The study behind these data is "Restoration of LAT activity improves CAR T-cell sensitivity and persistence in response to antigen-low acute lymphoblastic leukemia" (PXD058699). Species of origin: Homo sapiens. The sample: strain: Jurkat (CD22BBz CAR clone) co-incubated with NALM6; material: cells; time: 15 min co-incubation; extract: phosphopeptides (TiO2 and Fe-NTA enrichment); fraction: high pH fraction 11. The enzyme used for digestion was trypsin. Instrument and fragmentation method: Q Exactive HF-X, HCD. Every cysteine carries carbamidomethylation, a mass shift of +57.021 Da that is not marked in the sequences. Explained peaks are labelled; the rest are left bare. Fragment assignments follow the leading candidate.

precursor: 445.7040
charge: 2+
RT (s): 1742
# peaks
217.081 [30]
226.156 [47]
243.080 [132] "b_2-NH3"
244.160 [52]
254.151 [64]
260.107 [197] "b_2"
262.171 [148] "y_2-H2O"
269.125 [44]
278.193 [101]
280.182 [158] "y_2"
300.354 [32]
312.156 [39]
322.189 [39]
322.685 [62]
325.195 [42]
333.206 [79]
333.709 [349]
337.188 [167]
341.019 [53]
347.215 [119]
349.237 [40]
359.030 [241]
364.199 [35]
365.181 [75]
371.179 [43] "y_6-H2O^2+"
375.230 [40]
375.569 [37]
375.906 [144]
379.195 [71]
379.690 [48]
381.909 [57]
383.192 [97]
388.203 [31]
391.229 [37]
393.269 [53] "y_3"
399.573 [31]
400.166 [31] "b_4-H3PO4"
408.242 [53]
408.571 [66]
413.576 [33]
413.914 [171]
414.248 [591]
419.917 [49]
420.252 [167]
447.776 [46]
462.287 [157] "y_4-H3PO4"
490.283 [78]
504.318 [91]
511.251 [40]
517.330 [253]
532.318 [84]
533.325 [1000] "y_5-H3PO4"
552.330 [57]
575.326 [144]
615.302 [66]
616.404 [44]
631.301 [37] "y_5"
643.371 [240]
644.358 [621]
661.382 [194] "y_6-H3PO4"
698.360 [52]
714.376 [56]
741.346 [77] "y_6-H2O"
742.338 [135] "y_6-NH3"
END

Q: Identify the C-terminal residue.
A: The residue is lysine (K).

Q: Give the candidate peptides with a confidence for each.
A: MQAS[Phospho]IEK[Label:2H(4)]
Match confidence: confident

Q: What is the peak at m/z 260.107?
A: The signal at m/z 260.107 is annotated b_2: the first 2 residues (MQ), charge 1+.

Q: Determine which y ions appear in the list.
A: y2, y3 and y5.

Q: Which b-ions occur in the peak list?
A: b2.